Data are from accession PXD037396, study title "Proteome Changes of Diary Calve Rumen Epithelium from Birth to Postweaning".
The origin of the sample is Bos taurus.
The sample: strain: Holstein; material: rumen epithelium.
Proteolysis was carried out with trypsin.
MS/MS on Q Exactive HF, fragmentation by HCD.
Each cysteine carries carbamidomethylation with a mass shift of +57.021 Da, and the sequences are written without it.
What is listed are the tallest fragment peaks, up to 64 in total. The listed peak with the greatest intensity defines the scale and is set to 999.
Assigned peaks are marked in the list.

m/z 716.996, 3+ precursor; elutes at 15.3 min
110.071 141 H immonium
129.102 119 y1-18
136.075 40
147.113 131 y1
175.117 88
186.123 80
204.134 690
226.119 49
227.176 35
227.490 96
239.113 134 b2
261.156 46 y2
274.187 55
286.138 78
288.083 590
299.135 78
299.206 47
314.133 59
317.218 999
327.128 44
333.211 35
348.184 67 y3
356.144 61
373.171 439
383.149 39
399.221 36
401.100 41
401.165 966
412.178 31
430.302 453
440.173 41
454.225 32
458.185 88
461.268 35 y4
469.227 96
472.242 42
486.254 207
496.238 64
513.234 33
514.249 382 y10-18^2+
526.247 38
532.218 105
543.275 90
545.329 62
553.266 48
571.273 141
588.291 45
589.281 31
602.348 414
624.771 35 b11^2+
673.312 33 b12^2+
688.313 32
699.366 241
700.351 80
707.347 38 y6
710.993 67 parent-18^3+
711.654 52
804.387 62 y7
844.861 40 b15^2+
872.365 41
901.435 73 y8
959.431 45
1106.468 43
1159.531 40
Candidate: HTHIDKPDCSGPPMDISNK (probable)
Mods: only the fixed ones
Molecular formula: C89H141N27O31S2
Theoretical neutral mass: 2147.9728 Da
Organism: Bos taurus